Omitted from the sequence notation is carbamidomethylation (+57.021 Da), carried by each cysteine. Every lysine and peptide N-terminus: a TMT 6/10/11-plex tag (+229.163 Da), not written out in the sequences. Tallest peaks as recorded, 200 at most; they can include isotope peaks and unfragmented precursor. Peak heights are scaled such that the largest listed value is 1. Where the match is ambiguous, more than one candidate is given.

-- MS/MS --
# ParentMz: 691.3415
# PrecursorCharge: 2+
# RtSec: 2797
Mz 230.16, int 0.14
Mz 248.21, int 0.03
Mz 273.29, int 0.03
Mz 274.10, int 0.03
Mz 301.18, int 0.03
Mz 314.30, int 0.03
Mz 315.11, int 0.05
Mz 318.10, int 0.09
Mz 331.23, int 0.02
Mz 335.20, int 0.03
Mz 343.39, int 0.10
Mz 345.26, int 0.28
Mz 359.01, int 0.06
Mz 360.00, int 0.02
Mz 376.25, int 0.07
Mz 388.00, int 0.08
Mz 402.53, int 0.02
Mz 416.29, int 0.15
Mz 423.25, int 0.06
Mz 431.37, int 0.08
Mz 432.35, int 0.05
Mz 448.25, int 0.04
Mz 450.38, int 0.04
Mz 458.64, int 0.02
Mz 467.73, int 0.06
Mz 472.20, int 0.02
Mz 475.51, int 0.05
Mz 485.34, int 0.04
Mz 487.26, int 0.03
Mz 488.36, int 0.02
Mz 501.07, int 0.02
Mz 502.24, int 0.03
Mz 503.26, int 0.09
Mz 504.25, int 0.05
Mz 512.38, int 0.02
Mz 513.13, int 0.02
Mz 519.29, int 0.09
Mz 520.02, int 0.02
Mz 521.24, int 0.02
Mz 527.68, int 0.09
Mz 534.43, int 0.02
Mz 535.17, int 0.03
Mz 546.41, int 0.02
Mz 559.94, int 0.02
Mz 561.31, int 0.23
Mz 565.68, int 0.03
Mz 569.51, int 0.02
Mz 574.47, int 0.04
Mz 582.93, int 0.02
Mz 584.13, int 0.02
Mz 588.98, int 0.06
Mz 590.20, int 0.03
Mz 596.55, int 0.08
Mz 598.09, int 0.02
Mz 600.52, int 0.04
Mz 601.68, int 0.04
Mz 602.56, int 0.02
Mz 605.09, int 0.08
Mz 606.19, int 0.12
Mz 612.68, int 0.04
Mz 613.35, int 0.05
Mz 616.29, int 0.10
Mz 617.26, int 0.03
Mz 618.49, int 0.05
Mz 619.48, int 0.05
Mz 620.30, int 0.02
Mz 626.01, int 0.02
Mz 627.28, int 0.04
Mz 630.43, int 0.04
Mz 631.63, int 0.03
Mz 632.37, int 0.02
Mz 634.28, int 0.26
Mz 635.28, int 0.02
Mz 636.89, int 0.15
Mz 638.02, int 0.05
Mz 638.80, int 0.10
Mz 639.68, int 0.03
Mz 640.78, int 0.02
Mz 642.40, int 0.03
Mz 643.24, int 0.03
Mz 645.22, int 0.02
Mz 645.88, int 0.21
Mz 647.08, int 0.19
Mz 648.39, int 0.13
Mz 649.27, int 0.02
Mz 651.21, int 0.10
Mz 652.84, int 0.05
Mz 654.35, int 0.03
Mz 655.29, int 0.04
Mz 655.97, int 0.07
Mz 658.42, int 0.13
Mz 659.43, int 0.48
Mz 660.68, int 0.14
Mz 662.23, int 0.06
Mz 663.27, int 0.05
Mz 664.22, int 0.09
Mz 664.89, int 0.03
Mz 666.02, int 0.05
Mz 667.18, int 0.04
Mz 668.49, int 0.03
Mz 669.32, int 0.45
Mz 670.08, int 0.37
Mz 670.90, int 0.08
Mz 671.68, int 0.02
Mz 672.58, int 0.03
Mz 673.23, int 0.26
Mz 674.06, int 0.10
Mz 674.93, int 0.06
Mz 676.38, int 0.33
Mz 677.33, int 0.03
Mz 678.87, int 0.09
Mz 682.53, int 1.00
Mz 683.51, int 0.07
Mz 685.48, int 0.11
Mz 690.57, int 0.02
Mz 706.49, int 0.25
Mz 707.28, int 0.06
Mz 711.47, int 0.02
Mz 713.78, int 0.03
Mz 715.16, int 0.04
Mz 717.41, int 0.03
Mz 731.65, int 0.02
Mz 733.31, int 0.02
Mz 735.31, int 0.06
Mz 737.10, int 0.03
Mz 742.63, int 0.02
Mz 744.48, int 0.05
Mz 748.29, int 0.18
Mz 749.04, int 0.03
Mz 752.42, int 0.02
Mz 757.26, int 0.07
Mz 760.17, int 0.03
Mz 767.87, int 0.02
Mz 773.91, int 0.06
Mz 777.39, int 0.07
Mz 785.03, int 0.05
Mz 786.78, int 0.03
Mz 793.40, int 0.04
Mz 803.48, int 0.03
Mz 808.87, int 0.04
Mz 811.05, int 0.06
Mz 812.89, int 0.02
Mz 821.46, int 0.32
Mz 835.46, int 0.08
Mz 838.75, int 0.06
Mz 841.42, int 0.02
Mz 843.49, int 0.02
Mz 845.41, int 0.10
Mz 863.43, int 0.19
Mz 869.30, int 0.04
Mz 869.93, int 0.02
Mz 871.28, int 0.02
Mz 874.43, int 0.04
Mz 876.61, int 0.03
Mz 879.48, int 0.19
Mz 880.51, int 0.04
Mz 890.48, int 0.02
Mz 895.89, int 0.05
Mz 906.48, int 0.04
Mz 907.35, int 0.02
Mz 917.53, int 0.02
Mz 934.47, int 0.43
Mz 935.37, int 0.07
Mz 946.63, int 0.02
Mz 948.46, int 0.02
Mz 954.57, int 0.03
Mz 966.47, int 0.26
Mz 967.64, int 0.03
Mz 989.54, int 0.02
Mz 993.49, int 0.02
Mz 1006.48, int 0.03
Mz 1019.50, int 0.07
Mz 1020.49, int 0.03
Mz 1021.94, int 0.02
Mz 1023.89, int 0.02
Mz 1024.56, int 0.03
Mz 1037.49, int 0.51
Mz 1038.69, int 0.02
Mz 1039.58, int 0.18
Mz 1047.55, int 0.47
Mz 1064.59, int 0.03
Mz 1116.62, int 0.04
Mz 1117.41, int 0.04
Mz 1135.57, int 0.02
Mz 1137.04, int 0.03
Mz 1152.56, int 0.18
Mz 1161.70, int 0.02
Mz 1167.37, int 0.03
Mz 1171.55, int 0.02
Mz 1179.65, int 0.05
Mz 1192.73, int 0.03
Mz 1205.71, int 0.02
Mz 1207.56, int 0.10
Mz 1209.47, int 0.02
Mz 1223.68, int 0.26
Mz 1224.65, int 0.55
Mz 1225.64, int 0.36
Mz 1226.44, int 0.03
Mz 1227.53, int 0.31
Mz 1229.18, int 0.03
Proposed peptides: {"DASMTQALCR": 0.99}
Molecular formula: C52[13C]4H97N16[15N]O19S2 | Precursor error: -0.6 ppm | Matched intensity: 30% | Protein match: Ubiquitin carboxyl-terminal hydrolase 38 (USP38, Q8NB14) | Location: 264-273 | Neutral mass: 1380.668 Da
Fragment assignments:
318.10: y2-NH3
335.20: y2
345.26: b1
416.29: b2
448.25: y3
485.34: b3-H2O
502.24: y4-NH3
503.26: b3
519.29: y4
616.29: b4-H2O
617.26: b4-H2O iso1
634.28: b4
635.28: b4 iso1
682.53: precursor-H2O++
735.31: b5
748.29: y6
845.41: b6-H2O
863.43: b6
879.48: y7
880.51: y7 iso1
934.47: b7
935.37: b7 iso1
948.46: y8-H2O
966.47: y8
967.64: y8 iso1
1037.49: y9
1038.69: y9 iso1
1047.55: b8
1207.56: b9

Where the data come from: Sample origin: Homo sapiens. Conditions of this sample: fraction: 17. Proteins were cut into peptides with trypsin. These are CID spectra acquired on Orbitrap Fusion Lumos. Fragment masses are of low resolution, good to about 0.5 m/z.